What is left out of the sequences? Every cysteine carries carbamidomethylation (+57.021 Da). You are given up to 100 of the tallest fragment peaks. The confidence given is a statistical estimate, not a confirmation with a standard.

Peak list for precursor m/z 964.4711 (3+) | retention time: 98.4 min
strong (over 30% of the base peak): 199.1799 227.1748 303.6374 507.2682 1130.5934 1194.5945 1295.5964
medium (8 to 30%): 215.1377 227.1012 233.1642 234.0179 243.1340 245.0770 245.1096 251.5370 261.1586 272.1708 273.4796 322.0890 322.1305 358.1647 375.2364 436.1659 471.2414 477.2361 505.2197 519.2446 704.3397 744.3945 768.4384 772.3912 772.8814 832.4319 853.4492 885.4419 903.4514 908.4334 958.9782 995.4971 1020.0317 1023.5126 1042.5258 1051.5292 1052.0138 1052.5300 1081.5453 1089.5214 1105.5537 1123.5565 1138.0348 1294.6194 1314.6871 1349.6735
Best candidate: LLEDFGDGGAFPEIHVAQYPLDM[Oxidation]GRK, 0.90
Formula: C130H195N33O40S; Mass error: -1.6 ppm; Share of listed intensity explained: 43%; Bond coverage: 11 of 25; Source protein: SNW domain-containing protein 1 (SNW1, Q13573); Position in protein: 54-79; Taxon: Homo sapiens; Order not fixed by the main ion series: E3-D4, F5-D7, G8-A10, P12-E13, I14-V16, P20-D22, M23-K26
Fragment assignments: 199.1799 a2; 227.1748 b2; 471.2414 b4; 507.2682 y4; 768.4384 y7-CH4SO; 772.3912 y13++; 832.4319 y7; 853.4492 y15-CH4SO++; 885.4419 y15++; 958.9782 y16++; 995.4971 y8; 1042.5258 y19-H2O++; 1051.5292 y19++; 1105.5537 y9-H2O; 1123.5565 y9; 1130.5934 y10-CH4SO; 1194.5945 y10

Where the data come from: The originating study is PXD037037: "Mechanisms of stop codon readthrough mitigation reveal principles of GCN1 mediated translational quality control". Species in the dataset: Caenorhabditis elegans and Homo sapiens. enzyme=trypsin. Instrument and fragmentation method: Q Exactive HF, HCD.